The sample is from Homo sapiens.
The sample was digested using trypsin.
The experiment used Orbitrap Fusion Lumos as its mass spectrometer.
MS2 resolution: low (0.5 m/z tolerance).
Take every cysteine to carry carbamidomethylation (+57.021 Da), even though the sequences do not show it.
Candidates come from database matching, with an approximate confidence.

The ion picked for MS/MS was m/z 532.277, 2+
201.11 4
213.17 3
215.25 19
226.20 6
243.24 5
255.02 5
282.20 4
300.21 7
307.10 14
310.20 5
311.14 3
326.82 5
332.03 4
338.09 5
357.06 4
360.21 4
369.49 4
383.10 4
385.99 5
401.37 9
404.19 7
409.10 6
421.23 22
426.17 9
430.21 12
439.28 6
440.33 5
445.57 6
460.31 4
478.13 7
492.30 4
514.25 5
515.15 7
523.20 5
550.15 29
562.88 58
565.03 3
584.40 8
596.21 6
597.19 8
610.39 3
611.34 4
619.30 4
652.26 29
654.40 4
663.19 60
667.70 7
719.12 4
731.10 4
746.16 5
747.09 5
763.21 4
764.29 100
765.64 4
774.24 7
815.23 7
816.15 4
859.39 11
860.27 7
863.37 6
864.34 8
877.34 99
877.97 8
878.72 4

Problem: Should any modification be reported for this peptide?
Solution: Nope.

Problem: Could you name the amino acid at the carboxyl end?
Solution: Lysine (K).

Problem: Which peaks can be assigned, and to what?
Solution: 307.10 [y2], 421.23 [y3], 550.15 [y4], 663.19 [y5], 764.29 [y6], 877.34 [y7], 300.21 [b3], 401.37 [b4], 514.25 [b5], 404.19 [y3-NH3], 859.39 [y7-H2O], 430.21 [y7-H2O(2+)], 282.20 [b3-H2O]

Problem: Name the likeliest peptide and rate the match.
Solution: SVLTLENCK
Probability correct: 99%
Also possible: none found

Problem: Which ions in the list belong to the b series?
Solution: b3, b4 and b5.

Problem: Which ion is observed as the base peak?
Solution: m/z 764.29 corresponds to y6, i.e. the last 6 residues (TLENCK), charge 1+.